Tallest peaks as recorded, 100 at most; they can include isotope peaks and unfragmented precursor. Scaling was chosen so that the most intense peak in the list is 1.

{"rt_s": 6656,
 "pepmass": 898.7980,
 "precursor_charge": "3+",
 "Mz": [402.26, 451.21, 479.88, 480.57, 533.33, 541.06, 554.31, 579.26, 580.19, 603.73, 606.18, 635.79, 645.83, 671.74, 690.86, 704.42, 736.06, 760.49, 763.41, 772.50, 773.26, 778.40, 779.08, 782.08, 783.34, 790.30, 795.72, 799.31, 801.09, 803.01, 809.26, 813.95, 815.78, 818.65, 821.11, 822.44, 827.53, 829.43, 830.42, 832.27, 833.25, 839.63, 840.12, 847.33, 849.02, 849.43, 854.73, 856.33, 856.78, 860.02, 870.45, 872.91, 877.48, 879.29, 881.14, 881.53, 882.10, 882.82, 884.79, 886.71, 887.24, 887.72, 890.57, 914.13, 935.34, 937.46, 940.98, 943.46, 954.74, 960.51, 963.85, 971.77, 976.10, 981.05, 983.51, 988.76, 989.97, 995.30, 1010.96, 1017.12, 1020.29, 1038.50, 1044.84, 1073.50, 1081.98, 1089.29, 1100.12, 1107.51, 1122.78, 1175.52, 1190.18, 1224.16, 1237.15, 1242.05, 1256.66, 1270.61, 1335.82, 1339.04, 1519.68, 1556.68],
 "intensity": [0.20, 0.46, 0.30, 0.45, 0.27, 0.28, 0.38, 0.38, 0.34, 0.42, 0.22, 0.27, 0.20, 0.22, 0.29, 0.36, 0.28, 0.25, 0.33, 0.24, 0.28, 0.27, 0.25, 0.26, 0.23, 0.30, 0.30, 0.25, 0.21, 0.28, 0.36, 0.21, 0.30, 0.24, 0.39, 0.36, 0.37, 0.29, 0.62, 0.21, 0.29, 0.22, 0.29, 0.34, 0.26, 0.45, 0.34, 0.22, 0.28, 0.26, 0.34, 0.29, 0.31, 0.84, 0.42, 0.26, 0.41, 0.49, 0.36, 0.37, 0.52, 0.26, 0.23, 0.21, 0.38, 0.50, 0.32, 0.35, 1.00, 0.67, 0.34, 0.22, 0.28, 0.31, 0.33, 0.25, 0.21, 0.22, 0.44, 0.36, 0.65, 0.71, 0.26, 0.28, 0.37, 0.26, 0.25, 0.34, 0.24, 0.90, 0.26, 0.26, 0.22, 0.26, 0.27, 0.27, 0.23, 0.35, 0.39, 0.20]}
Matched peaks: y_5+ (606.18); y_7+ (822.44); y_8+ (937.46); y_9+ (1038.50); y_10+ (1175.52); y_15+++ (579.26); y_20++ (1081.98); b_2+ (533.33); b_6+ (847.33); b_7+ (960.51); b_8+ (1107.51); b_10+ (1335.82); b_12++ (760.49); y_11-H2O+ (1270.61); b_6-H2O+ or b_13++ (829.43)
Best hit: [TMTpro]-LDAGDALFVEAIHTDTDNFGIR
P(correct): 0.99
Mods: a TMTpro tag on the N-terminus | Share of listed intensity explained: 18% | Bonds covered: 10 of 21 | Neutral mass: 2693.372 Da | Stretches of unproven order: L1-D2, A3-A6, V9-E10, A11-I12, T16-D17, N18-R22

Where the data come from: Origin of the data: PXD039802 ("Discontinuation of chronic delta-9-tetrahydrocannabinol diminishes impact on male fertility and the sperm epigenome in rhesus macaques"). Species: Macaca mulatta. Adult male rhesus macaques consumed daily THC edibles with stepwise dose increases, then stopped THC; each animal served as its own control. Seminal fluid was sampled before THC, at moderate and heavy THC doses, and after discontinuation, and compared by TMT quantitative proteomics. The sample: run type: fraction series; material: seminal fluid; mixed conditions: pre-THC, moderate THC, heavy THC and post-discontinuation samples plus pooled reference. Protease for the digest: trypsin. Instrument for these spectra: Orbitrap Fusion. Low-resolution MS/MS; allow 0.5 m/z on fragment masses.